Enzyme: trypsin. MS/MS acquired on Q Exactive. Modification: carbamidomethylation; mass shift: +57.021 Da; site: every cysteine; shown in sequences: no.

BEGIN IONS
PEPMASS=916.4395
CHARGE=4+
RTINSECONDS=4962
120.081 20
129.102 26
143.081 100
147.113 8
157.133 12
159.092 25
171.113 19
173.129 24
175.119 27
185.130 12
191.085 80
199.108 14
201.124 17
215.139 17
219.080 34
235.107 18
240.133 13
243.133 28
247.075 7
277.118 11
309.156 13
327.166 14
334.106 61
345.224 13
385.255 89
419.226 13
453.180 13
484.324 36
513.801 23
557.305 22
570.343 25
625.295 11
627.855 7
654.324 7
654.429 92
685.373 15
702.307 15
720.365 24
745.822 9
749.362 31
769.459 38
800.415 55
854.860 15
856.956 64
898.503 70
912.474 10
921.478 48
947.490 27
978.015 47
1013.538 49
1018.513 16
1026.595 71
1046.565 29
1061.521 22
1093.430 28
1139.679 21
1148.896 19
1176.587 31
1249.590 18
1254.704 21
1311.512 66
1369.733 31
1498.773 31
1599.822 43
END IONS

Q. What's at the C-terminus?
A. Arginine, i.e. R.

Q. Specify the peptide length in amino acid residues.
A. The peptide has 32 residues.

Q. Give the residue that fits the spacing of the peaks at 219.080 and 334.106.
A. Spacing 115.026 -> aspartate (D), residue mass 115.027.

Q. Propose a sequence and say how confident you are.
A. SMDFEEAERSEPTQALELTEDDIKEDGIVPLR, probability 99%

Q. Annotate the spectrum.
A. 120.081 [immonium F]; 157.133 [AL-CO internal]; 171.113 [GI internal]; 175.119 [y1]; 185.130 [AL internal]; 191.085 [a2]; 199.108 [PT internal]; 215.139 [LT internal]; 219.080 [b2]; 243.133 [LE internal]; 247.075 [MD internal]; 277.118 [FE internal]; 309.156 [PTQ-H2O internal]; 327.166 [PTQ internal]; 334.106 [b3]; 385.255 [y3]; 484.324 [y4]; 513.801 [y9 2+]; 570.343 [y10 2+]; 627.855 [y11 2+]; 654.429 [y6]; 685.373 [y12 2+]; 769.459 [y7]; 800.415 [y14 2+]; 854.860 [b15 2+]; 856.956 [y15 2+]; 898.503 [y8]; 912.474 [y16-H2O 2+]; 921.478 [y16 2+]; 978.015 [y17 2+]; 1013.538 [y18 2+]; 1018.513 [y27 3+]; 1026.595 [y9]; 1061.521 [y28 3+]; 1139.679 [y10]; 1148.896 [y30 3+]; 1254.704 [y11]; 1311.512 [b11]; 1369.733 [y12]; 1498.773 [y13]; 1599.822 [y14]

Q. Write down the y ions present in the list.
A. y1, y3, y4, y6, y7, y8, y9, y10, y11, y12, y13, y14, y15, y16, y17, y18, y27, y28 and y30.

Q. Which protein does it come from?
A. Thioredoxin-like protein 1 (Txnl1, Q8CDN6), residues 203 to 234.